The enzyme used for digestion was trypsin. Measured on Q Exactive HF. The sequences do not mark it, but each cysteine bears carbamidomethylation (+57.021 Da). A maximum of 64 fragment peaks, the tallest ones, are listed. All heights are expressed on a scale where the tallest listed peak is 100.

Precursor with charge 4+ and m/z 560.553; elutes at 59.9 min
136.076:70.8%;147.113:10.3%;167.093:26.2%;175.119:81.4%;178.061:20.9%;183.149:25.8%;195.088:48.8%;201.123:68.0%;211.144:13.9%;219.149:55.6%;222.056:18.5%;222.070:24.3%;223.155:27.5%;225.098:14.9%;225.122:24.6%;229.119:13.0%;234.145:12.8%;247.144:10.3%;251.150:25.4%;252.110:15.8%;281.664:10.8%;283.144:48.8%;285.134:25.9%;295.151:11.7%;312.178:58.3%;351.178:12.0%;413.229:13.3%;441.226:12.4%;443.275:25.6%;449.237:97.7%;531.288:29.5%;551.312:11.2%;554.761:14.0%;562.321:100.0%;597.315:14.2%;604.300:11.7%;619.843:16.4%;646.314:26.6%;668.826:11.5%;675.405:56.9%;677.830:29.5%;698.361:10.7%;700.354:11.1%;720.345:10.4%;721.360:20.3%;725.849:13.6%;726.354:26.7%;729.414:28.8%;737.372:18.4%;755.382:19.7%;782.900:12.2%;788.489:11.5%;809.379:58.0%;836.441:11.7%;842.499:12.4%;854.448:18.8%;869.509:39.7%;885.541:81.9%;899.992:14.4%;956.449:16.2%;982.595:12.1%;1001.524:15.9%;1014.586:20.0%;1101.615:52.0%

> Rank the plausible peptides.
* FVGHGVGTVFHSEPIIIHHR	0.99

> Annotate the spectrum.
562.321,y4
449.237,y3
885.541,y7
175.119,y1
201.123,int(TV)
312.178,y2
675.405,y5
219.149,a2
1101.615,y9
195.088,int(GH)
677.830,b13^2
223.155,int(IH-CO)
726.354,b14^2
167.093,int(GH-CO)
285.134,int(FH)
183.149,int(PI-CO)
443.275,y7^2
251.150,int(IH)
225.122,y3^2
1014.586,y8
755.382,b8
854.448,b9
737.372,b8-H2O
619.843,y10^2
1001.524,b10
252.110,int(GHG)
225.098,int(HS)
899.992,y16^2
597.315,b6
211.144,int(PI)
413.229,a4
441.226,b4
782.900,b15^2
351.178,int(VGHG)
836.441,b9-H2O
295.151,y2-NH3
604.300,b12-H2O^2
668.826,b13-H2O^2
788.489,y6
551.312,y9^2
281.664,y4^2
247.144,b2

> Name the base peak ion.
Ion y4 is the peak at m/z 562.321: the last 4 residues (IHHR), charge 1+.

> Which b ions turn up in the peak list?
b2, b4, b6, b8, b9, b10, b13, b14 and b15.

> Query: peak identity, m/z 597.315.
At m/z 597.315 the ion is b6, which denotes the first 6 residues (FVGHGV), charge 1+.

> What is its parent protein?
Methionine aminopeptidase (KK1_002431, A0A151SMY1), residues 250 to 269.